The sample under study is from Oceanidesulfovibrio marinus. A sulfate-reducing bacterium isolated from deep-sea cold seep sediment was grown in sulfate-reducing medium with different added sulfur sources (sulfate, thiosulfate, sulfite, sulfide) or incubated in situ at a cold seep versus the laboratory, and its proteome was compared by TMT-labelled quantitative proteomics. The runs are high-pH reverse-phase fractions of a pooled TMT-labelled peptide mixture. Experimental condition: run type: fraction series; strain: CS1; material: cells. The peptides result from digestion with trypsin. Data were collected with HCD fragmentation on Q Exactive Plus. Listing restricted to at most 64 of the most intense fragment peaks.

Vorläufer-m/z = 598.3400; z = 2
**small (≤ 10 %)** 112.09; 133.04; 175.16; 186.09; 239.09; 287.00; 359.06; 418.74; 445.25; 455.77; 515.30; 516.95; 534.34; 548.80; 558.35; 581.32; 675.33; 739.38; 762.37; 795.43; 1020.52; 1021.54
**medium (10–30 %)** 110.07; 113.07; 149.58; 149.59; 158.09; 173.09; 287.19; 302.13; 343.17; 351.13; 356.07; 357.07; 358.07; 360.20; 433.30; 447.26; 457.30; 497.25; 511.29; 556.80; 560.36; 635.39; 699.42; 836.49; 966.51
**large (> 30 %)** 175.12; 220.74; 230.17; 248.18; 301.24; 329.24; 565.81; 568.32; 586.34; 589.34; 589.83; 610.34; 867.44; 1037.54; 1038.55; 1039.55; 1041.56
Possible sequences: {"(+229.16)-VQELHGQR": "very high, 99%"}
Chemical formula: C48[13C]4H87N16[15N]O15
Precursor mass error: -1.5 ppm
Matched intensity: 52%
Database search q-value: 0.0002
Stretches of unproven order: none
Labelled peaks:
110.07 → imm(H)
112.09 → imm(R-NH3)
158.09 → y1-NH3+
175.12 → y1+
186.09 → int(GQ)
230.17 → cleaved tag
301.24 → a1+
329.24 → b1+
343.17 → y3-NH3+
360.20 → y3+
418.74 → b5++
447.26 → b6++
457.30 → b2+
497.25 → y4+
511.29 → b7++
558.35 → a3+
568.32 → b3-H2O+
586.34 → b3+
589.34 → precursor-H2O++
589.83 → precursor-NH3++
610.34 → y5+
699.42 → b4+
739.38 → y6+
836.49 → b5+
867.44 → y7+